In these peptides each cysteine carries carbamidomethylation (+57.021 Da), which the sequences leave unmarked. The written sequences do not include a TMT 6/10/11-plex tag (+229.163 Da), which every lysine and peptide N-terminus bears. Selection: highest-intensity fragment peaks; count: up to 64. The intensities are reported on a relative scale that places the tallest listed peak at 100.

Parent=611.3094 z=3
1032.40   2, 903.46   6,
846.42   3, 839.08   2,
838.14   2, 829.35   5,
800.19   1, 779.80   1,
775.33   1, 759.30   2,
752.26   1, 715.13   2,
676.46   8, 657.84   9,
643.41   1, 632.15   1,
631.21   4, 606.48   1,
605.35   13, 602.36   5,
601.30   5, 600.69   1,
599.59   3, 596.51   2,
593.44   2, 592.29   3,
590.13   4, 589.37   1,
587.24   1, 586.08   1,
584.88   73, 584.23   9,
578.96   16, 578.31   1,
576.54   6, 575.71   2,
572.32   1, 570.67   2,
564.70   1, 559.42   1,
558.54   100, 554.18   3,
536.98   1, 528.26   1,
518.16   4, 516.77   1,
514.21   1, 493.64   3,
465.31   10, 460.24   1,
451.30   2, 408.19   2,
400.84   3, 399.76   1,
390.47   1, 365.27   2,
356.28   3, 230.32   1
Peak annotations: y7++ = 465.31, y8++ +G = 493.64, y10++ +VA = 578.96, b4+ = 676.46, b6+ +VA = 846.42, b7+ +G = 903.46, parent-H2O+++ = 605.35
Possible sequences:
* VMTDVAGNPEEERR 0.98
Molecular formula: C72[13C]4H127N22[15N]O27S | Theoretical neutral mass: 1830.9097 Da | Precursor mass error: -1.8 ppm | Bonds covered: 3 of 13 | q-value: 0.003 | Protein's organism: Mus musculus | Observed mass: 1830.906 Da | Residues whose order the peaks leave open: V1-D4, V5-A6, N8-R14

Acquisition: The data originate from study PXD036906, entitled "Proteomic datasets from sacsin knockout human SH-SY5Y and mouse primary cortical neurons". The sample analysed here came from Mus musculus. The digestion used trypsin. Fragmented by CID. Expect fragment mass errors of up to 0.5 m/z.